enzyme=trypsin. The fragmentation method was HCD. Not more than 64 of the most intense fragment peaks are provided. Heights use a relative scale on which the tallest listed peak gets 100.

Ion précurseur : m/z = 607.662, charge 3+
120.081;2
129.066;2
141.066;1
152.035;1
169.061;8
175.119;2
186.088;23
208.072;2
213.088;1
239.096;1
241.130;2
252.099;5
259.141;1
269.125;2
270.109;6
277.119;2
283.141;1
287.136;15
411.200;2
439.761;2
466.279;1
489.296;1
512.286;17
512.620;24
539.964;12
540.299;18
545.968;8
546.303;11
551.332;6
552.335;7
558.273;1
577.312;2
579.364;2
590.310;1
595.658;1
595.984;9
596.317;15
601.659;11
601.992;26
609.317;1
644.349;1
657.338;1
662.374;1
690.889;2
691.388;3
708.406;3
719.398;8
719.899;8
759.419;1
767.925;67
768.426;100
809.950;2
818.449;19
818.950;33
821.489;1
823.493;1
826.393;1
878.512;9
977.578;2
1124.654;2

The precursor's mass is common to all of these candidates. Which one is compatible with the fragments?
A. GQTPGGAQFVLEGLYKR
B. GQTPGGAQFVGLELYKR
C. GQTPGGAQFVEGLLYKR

Choose B, GQTPGGAQFVGLELYKR. Ion matches (b and y): 15 for A, 17 for B and 15 for C.

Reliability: 0.99
What each peak is: {"120.081": "immonium F", "129.066": "internal GA", "169.061": "b2-17", "175.119": "y1", "186.088": "b2", "259.141": "a3", "269.125": "b3-18", "270.109": "b3-17", "283.141": "internal PGGA", "287.136": "b3", "411.200": "internal PGGAQ", "439.761": "y7^2+", "466.279": "y3", "489.296": "y8^2+", "512.286": "y14^3+", "512.620": "y14^3+ 13C", "545.968": "y15^3+", "546.303": "y15^3+ 13C", "558.273": "internal PGGAQF", "579.364": "y4", "601.659": "precursor-18^3+", "601.992": "precursor-17^3+", "662.374": "y11^2+", "690.889": "y12^2+", "691.388": "y12^2+ 13C", "708.406": "y5", "719.398": "y13^2+", "719.899": "y13^2+ 13C", "767.925": "y14^2+", "768.426": "y14^2+ 13C", "818.449": "y15^2+", "818.950": "y15^2+ 13C", "821.489": "y6", "826.393": "b9-18", "878.512": "y7", "977.578": "y8", "1124.654": "y9"}